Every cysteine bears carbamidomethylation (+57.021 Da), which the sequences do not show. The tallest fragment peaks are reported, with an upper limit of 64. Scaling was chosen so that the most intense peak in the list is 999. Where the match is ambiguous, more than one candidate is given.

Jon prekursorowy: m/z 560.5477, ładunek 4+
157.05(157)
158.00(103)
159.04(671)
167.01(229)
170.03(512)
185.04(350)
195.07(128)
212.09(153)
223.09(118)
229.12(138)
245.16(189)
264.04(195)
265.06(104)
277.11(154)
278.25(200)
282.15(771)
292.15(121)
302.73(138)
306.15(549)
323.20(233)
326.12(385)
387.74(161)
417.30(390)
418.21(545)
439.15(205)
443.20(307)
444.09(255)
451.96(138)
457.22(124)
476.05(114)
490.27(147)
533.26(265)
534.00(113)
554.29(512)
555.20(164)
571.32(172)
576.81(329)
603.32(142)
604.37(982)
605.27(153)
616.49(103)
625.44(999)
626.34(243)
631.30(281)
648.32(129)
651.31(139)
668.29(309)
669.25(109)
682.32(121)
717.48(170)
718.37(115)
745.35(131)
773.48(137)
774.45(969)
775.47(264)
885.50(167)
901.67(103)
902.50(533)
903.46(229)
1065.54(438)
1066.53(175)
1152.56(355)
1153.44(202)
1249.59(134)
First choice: WK[Label:13C(6)15N(2)]PPMIDNPSYQGIWK[Label:13C(6)15N(2)]PR[Label:13C(6)15N(4)]
Est. probability: 99%
Molecular formula: C86[13C]18H153N19[15N]8O25S
Theoretical neutral mass: 2238.1618 Da
Precursor error: -0.1 ppm
Organism: Homo sapiens
Measured neutral mass: 2238.162 Da
Identified fragments: 159.04 -> W immonium | 185.04 -> y1 | 282.15 -> y2 | 302.73 -> y4^2 | 306.15 -> b2-NH3 | 323.20 -> b2 | 387.74 -> y6^2 | 417.30 -> y10^3 | 418.21 -> y3 | 451.96 -> y7^2 | 533.26 -> y8^2 | 576.81 -> y9^2 | 604.37 -> y4 | 605.27 -> y4 iso1 | 616.49 -> y10-H2O^2 | 625.44 -> y10^2 | 631.30 -> b5-NH3 | 648.32 -> b5 | 682.32 -> y11^2 | 717.48 -> y5 | 774.45 -> y6 | 775.47 -> y6 iso1 | 885.50 -> y7-NH3 | 902.50 -> y7 | 903.46 -> y7 iso1 | 1065.54 -> y8 | 1066.53 -> y8 iso1 | 1152.56 -> y9 | 1153.44 -> y9 iso1 | 1249.59 -> y10

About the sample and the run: The origin of the sample is Homo sapiens. The experiment used Orbitrap Fusion as its mass spectrometer. Expect fragment mass errors of up to 0.5 m/z.